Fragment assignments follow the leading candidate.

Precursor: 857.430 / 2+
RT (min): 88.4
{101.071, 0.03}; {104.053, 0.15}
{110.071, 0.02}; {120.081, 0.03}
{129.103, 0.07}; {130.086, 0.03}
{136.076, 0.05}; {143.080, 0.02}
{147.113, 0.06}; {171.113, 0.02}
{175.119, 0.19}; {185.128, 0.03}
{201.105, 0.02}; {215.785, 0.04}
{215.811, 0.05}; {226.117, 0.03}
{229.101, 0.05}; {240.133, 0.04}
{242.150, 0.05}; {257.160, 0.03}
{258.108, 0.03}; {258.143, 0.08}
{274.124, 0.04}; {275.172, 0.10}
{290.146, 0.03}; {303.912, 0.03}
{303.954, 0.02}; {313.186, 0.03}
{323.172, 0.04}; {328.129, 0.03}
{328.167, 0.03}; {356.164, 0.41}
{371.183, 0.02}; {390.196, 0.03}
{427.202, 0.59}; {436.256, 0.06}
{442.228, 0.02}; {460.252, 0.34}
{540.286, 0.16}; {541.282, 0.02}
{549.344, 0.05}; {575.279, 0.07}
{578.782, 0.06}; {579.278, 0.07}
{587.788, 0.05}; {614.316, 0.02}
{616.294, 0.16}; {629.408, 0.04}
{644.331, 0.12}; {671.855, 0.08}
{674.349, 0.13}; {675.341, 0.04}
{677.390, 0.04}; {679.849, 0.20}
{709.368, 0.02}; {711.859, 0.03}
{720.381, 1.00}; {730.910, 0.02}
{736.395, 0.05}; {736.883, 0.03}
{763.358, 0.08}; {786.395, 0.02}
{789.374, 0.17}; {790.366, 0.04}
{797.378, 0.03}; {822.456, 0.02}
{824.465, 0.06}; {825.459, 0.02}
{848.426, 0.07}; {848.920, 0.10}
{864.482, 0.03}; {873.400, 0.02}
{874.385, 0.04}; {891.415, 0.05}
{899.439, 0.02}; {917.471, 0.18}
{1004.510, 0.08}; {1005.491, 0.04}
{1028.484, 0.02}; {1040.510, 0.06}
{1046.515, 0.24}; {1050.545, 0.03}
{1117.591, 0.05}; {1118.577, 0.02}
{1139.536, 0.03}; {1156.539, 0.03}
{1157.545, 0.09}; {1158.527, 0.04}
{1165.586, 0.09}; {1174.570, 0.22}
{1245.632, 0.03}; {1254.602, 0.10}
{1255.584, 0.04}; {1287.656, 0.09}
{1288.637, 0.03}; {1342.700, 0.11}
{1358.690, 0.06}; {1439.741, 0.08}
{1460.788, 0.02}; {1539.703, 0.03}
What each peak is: 175.119: y1 | 290.146: y2 | 460.252: y4 | 575.279: y5 | 674.349: y6 | 789.374: y7 | 917.471: y8 | 1046.515: y9 | 1174.570: y10 | 587.788: y10++ | 1287.656: y11 | 644.331: y11++ | 1358.690: y12 | 679.849: y12++ | 736.395: y13++ | 356.164: b3 | 427.202: b4 | 540.286: b5 | 1040.510: b9 | 1254.602: b11 | 1157.545: y10-NH3 | 578.782: y10-H2O++ | 579.278: y10-NH3++ | 328.167: a3 | 848.426: precursor-H2O++ | 848.920: precursor-NH3++ | 171.113: internal GL | 185.128: internal IA | 240.133: internal EK-H2O | 242.150: internal LQ | 258.108: internal QE | 258.143: internal EK | 313.186: internal ALQ | 442.228: internal ALQE | 101.071: immonium Q
Peptide: C(+39.99)VIALQEKDVDGLDR
Estimated confidence: favoured
Precursor neutral mass: 1712.845 Da

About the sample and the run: The biological material was derived from Mus musculus. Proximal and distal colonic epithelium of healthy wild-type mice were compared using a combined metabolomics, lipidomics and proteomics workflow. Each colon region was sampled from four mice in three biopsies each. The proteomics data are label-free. Experimental condition: genotype: wild type; health: healthy. Digestion protease: trypsin. Spectra from Q Exactive HF-X, fragmentation method HCD.